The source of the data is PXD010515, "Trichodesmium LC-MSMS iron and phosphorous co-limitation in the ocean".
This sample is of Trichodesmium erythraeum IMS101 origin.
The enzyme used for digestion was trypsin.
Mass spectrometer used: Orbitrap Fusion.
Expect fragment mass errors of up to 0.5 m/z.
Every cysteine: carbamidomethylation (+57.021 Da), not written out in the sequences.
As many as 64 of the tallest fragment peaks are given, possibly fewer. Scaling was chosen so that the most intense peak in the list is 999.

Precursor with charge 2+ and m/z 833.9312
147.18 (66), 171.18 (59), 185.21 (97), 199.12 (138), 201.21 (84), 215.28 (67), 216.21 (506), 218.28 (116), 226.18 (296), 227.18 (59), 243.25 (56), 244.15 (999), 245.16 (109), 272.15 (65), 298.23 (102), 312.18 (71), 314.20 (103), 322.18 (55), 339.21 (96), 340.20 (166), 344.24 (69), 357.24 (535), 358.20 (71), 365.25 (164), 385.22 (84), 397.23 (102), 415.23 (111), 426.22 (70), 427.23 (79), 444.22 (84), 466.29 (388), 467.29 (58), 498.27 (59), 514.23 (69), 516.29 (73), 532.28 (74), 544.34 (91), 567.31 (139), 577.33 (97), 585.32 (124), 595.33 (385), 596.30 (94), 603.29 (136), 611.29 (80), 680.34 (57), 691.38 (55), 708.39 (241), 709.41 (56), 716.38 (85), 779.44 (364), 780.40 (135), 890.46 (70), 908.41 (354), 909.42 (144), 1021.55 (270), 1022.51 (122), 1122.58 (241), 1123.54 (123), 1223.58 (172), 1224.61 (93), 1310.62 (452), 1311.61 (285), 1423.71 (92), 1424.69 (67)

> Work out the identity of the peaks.
147.18: y1, 218.28: y2, 365.25: y3, 466.29: y4, 595.33: y5, 708.39: y6, 779.44: y7, 908.41: y8, 1021.55: y9, 1122.58: y10, 1223.58: y11, 1310.62: y12, 1423.71: y13, 244.15: b2, 357.24: b3, 444.22: b4, 201.21: y2-NH3, 577.33: y5-H2O, 691.38: y6-NH3, 890.46: y8-H2O, 603.29: y11-H2O++, 226.18: b2-H2O, 339.21: b3-H2O, 340.20: b3-NH3, 426.22: b4-H2O, 427.23: b4-NH3, 216.21: a2, 358.20: b3 M+1, 467.29: y4 M+1, 596.30: y5 M+1, 709.41: y6 M+1, 780.40: y7 M+1, 909.42: y8 M+1, 1022.51: y9 M+1, 1123.54: y10 M+1, 1224.61: y11 M+1, 1311.61: y12 M+1, 1424.69: y13 M+1

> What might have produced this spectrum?
  NEISTTLEAIETFAK | near certain